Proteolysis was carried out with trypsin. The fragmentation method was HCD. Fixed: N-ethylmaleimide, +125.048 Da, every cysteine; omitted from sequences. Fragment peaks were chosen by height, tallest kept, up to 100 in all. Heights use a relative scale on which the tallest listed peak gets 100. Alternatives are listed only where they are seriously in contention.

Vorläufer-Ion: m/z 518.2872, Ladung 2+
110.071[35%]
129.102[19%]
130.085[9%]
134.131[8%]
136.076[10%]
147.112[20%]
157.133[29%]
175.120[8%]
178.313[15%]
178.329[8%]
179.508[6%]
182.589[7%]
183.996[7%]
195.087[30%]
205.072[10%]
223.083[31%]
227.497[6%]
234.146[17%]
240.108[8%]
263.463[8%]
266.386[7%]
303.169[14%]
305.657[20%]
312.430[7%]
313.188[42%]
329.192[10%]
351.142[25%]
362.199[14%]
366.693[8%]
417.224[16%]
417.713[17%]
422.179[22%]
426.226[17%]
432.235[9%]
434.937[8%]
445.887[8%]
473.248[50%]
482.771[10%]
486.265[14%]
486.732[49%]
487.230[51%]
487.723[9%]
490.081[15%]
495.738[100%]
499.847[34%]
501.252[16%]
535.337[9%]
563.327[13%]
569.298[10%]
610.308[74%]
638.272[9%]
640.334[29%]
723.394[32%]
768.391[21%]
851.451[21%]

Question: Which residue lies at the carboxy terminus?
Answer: Arginine [R].

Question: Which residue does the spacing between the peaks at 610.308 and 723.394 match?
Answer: The residue matching the gap of 113.086 is leucine or isoleucine (L/I), residue mass 113.084.

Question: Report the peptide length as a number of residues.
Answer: 10 residues.

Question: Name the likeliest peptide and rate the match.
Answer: AIQLHGSPGR
Conf.: 99%

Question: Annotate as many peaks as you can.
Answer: 110.07 is imm H, 157.13 is a2, 175.12 is y1, 305.66 is y6(2+), 313.19 is b3, 329.19 is y3, 362.20 is y7(2+), 417.22 is y8-H2O(2+), 417.71 is y8-NH3(2+), 426.23 is y8(2+), 473.25 is y5, 482.77 is y9(2+), 535.34 is a5, 563.33 is b5, 610.31 is y6, 723.39 is y7, 851.45 is y8

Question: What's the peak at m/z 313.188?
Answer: The peak at m/z 313.188 comes from b3, that is, the first 3 residues (AIQ), charge 1+.